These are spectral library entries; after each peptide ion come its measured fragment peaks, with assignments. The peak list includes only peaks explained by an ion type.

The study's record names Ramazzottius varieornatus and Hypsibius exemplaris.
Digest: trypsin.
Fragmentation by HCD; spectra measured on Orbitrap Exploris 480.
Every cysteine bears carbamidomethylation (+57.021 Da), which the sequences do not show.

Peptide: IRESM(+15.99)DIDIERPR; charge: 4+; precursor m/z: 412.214
175.119 : 104 [y1+]; 201.124 : 329 [internal DI-CO]; 214.640 : 164 [y3++]; 229.119 : 45 [internal DI]; 234.632 : 77 [b4-H2O++]; 243.635 : 67 [b4++]; 253.166 : 154 [b2-NH3+]; 255.148 : 25 [y2-NH3+];
270.193 : 74 [b2+]; 272.171 : 149 [y2+]; 279.159 : 38 [y4++]; 308.151 : 52 [b5-H2O++]; 317.154 : 47 [b5++]; 335.703 : 690 [y5++]; 371.241 : 47 [a3+]; 374.667 : 42 [b6++];
383.204 : 27 [internal ERP]; 384.704 : 71 [y6-NH3++]; 393.217 : 1000 [y6++]; 396.215 : 308 [precursor-CH4SO++++]; 396.465 : 275 [precursor-CH4SO++++ iso1]; 399.236 : 69 [b3+]; 428.276 : 39 [y3+]; 449.759 : 512 [y7++];
458.270 : 78 [a4+]; 468.257 : 186 [b4-H2O+]; 486.267 : 333 [b4+]; 498.270 : 41 [y8-H2O++]; 498.763 : 48 [y8-NH3++]; 507.272 : 701 [y8++]; 511.590 : 186 [y12+++]; 540.294 : 135 [y4-NH3+];
557.322 : 38 [y4+]; 633.304 : 57 [b5+]; 653.376 : 65 [y5-NH3+]; 684.333 : 114 [b6-CH4SO+]; 730.324 : 42 [b6-H2O+]; 748.319 : 163 [b6+]; 768.400 : 111 [y6-NH3+]
Probability correct: 99%